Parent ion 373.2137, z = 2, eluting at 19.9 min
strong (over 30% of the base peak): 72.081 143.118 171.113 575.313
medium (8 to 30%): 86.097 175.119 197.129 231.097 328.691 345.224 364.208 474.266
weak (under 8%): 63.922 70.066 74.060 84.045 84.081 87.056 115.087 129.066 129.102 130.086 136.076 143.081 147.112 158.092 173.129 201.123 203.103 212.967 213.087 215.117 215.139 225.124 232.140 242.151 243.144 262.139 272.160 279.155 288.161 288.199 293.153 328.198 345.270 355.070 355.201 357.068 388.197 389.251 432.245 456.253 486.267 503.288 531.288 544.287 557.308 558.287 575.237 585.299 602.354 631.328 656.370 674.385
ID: AVTELGR 0.99
Mods: none; Formula: C31H56N10O11; Precursor error: -0.2 ppm; Matched intensity: 81%; Observed mass: 744.413 Da; Residues the ladder does not order: none
Fragment ions:
* 72.081 = imm V
* 74.060 = imm T
* 84.045 = imm E-18
* 86.097 = imm L/I
* 143.118 = a2
* 158.092 = y1-17
* 171.113 = b2
* 173.129 = internal VT-28
* 175.119 = y1
* 201.123 = internal VT
* 203.103 = internal TE-28
* 213.087 = internal TE-18
* 215.117 = y2-17
* 231.097 = internal TE
* 232.140 = y2
* 272.160 = b3
* 279.155 = y5-18^2+
* 288.161 = y5^2+
* 328.198 = y3-17
* 328.691 = y6-18^2+
* 345.224 = y3
* 364.208 = precursor-18^2+
* 456.253 = y4-18
* 474.266 = y4
* 557.308 = y5-18
* 558.287 = y5-17
* 575.313 = y5
* 656.370 = y6-18
* 674.385 = y6

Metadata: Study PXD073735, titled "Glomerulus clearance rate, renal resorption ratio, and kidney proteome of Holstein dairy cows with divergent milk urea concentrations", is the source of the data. The specimen is from Bos taurus. The protease used was trypsin. Mass spectrometer used: Q Exactive HF.